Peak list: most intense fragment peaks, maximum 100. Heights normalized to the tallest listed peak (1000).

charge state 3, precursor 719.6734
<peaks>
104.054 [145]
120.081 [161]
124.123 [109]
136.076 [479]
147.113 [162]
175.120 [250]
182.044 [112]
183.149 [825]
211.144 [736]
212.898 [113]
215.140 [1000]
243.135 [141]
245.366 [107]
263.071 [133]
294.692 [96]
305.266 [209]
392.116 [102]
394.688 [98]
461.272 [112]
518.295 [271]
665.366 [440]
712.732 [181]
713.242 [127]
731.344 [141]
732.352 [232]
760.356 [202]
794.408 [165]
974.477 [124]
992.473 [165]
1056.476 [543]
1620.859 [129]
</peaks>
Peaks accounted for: 104.054: imm M; 120.081: imm F; 136.076: imm Y; 147.113: y1; 183.149: int. IP-CO; 211.144: int. IP; 215.140: a2; 243.135: b2; 263.071: int. DM(ox); 392.116: int. DM(ox)E; 461.272: y5; 518.295: y6; 665.366: y7; 794.408: y8; 992.473: y10-CH4SO; 1056.476: y10
Sequence: EIPIVGDDYVDM(ox)EFGSGAVK
ID confidence: probable, 90%
Molecular formula: C95H145N21O34S | Monoisotopic mass: 2155.9984 Da | Mass error: +0.0 ppm | Share of listed intensity explained: 71% | Cleavages seen: 7 of 19 | Taxon: Bacillus subtilis | Measured neutral mass: 2155.998 Da | Residues the ladder does not order: E1-I2, P3-V10, D11-M12, S16-V19

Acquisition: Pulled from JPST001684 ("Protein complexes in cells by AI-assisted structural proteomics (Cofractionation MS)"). Source organism: Bacillus subtilis subsp. subtilis str. 168. Conditions of this sample: strain: 168. Protease used: trypsin. Spectra were acquired on Q Exactive.